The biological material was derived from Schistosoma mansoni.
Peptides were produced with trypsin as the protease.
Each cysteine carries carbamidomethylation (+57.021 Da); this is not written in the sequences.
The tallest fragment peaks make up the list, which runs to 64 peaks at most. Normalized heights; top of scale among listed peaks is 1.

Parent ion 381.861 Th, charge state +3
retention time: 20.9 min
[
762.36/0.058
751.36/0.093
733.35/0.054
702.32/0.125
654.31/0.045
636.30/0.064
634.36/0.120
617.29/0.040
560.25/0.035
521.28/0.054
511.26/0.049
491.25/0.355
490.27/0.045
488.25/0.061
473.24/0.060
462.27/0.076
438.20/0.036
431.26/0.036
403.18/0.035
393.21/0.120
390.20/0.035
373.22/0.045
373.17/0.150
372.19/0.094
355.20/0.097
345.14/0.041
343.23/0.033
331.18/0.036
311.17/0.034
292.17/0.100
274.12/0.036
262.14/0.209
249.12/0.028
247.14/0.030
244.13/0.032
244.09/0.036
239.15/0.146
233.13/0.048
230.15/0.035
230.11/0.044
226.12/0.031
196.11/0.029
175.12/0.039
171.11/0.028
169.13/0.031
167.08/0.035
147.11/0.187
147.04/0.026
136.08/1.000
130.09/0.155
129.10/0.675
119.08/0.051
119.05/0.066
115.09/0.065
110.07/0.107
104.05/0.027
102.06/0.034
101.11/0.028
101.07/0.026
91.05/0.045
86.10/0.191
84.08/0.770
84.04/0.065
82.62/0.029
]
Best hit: YKTPYTQDK (very high, 99%)
Elemental formula: C52H78N12O17; Monoisotopic mass: 1142.5608 Da; Explained intensity: 70%; Backbone bonds with an ion: 7 of 8
Identified fragments:
136.08  immonium Y
84.08  immonium K-NH3
129.10  y1-H2O
491.25  y4
262.14  y2
147.11  y1
130.09  y1-NH3
373.17  y3-NH3
393.21  b3
292.17  b2
372.19  y3-H2O
751.36  y6
462.27  a4
84.04  immonium Q-NH3
636.30  b5-NH3
473.24  b4-NH3
733.35  y6-H2O
654.31  y5
490.27  b4
230.11  internal-TQ
345.14  internal-TQD
244.09  internal-QD
390.20  y3
230.15  internal-KT
244.13  y2-H2O
101.11  immonium K
101.07  immonium Q